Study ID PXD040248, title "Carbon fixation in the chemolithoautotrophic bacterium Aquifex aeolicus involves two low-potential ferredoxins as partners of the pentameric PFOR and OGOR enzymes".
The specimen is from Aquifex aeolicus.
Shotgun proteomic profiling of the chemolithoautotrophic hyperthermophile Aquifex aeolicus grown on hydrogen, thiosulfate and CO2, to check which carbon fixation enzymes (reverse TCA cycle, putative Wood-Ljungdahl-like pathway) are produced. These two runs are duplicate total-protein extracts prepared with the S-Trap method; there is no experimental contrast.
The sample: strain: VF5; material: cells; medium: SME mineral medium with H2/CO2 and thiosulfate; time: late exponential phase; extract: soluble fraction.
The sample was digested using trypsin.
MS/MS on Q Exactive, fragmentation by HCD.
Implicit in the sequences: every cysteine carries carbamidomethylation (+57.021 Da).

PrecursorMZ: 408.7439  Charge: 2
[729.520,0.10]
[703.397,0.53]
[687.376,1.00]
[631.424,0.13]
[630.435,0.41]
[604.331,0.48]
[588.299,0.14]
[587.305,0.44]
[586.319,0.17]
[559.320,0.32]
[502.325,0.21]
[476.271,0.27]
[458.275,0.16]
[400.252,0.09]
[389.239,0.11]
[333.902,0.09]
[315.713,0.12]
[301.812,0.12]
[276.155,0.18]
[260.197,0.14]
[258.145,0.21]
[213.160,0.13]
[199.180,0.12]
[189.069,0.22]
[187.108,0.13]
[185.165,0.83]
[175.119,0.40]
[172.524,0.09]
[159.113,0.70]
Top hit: IVQSIEK (confidence 99%)
PTMs: none
Elemental formula: C36H65N9O12
Mass error: -2.5 ppm
Share of listed intensity explained: 42%
Bonds covered: 5 of 6
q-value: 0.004
Organism: Aquifex aeolicus
Precursor neutral mass: 815.473 Da
Interpreted peaks: 276.155 y2 | 389.239 y3 | 476.271 y4 | 604.331 y5 | 703.397 y6 | 213.160 b2 | 258.145 y2-H2O | 586.319 y5-H2O | 587.305 y5-NH3 | 185.165 a2